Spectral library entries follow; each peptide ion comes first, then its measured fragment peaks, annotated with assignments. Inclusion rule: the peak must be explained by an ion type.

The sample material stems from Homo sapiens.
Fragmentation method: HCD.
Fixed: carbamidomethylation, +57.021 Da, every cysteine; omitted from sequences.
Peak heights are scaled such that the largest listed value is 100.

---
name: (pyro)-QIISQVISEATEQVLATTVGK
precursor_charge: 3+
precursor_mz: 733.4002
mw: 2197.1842
mz_array: [129.103,173.128,183.114,201.124,204.134,216.098,303.204,310.212,338.206,404.249,407.231,425.238,505.302,535.284,553.294,576.335,652.365,689.418,788.488]
intensity_array: [23,13,12,17,67,58,23,27,55,18,26,25,22,23,24,79,62,100,75]
annotation: ["y1-H2O","int(IS-CO)","int(IS-H2O)","int(IS)","y2","int(SQ)","y3","a3","b3","y4","b4-H2O","b4","y5","b5-H2O","b5","y6","b6","y7","y8"]
ID confidence: 0.99

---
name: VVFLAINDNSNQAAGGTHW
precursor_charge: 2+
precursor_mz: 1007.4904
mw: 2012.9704
mz_array: [110.071,120.081,157.134,171.149,185.128,199.144,228.134,233.165,239.114,247.145,261.160,298.213,332.197,342.156,346.212,353.157,360.227,443.203,445.281,459.299,500.226,502.338,530.334,539.238,557.247,615.424,628.283,643.417,699.320,809.363,810.351,827.377,872.491,941.422,1028.452,1125.473,1142.497,1240.505,1257.526,1353.561,1354.544,1371.568,1466.633,1467.635,1484.652,1538.674,1555.690,1668.764]
intensity_array: [5,23,5,27,7,55,4,21,4,10,29,4,47,21,100,7,23,6,10,38,15,24,81,5,70,5,54,16,42,3,12,11,3,20,26,8,33,7,40,11,27,94,4,14,51,12,41,5]
annotation: ["imm. H","imm. F","int(LA-CO)","a2","int(LA)","b2","int(IN)","int(FL-CO)","int(TH)","int(VF)","int(FL)","int(LAI)","int(FLA)","y2","b3","int(GGTH)","int(VFL)","y3","int(FLAI)","b4","y4","a5","b5","y5-H2O","y5","a6","y6","b6","y7","y8-H2O","y8-NH3","y8","b8","y9","y10","y11-NH3","y11","y12-NH3","y12","y13-H2O","y13-NH3","y13","y14-H2O","y14-NH3","y14","y15-NH3","y15","y16"]
ID confidence: 0.99